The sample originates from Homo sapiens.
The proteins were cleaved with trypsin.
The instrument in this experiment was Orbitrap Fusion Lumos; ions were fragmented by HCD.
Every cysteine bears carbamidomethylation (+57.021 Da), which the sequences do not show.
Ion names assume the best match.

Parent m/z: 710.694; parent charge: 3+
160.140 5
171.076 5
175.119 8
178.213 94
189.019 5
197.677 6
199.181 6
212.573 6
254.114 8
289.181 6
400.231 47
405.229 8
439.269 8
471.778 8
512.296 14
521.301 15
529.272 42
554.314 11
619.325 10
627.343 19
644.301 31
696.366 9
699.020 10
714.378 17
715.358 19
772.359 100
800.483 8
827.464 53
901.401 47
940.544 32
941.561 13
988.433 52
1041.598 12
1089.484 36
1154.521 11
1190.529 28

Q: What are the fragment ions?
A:
171.076: b2-NH3++
175.119: y1
400.231: y3
405.229: b7-H2O++
512.296: b9-H2O++
521.301: b9++
529.272: y4
627.343: b5
644.301: y5
696.366: b6-H2O
714.378: b6
772.359: y7
827.464: b7
901.401: y8
940.544: b8
988.433: y9
1041.598: b9
1089.484: y10
1190.529: y11

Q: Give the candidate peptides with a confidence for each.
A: K[+114.0429]DGLVSLLTTSEGADEPQR, probability 99%

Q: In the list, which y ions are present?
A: y1, y3, y4, y5, y7, y8, y9, y10 and y11.

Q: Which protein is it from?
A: Galactokinase (GALK1, P51570), residues 69 to 87.